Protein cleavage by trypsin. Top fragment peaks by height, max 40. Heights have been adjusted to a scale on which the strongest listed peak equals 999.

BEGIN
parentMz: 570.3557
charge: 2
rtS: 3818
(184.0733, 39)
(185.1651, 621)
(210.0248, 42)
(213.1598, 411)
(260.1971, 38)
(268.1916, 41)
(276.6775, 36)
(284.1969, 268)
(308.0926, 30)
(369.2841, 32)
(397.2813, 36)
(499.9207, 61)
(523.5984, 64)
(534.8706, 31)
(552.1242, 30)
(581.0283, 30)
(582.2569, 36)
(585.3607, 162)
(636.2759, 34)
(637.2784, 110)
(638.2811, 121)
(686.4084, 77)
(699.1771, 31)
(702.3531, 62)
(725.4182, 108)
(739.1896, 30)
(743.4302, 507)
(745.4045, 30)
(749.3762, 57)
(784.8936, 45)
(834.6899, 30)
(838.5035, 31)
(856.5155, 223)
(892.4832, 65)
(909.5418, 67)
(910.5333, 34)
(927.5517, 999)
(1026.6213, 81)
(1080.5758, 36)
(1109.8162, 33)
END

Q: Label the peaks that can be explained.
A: 185.1651: a(2) | 213.1598: b(2) | 260.1971: y(2) | 284.1969: b(3) | 369.2841: a(4) | 397.2813: b(4) | 585.3607: y(5) | 686.4084: y(6) | 725.4182: y(7)-H2O | 743.4302: y(7) | 838.5035: y(8)-H2O | 856.5155: y(8) | 909.5418: y(9)-H2O | 910.5333: y(9)-NH3 | 927.5517: y(9) | 1026.6213: y(10)

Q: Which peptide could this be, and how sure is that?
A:
* IVALGTPVELK (very high)

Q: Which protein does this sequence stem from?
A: Daunorubicin resistance ABC transporter, ATP-binding protein (cbdbA486, A0A916KLY4), residues 221 to 231.

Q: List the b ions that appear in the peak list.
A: b2, b3 and b4.

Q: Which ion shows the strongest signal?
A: For m/z 927.5517, the assignment is y(9): the last 9 residues (ALGTPVELK), charge 1+.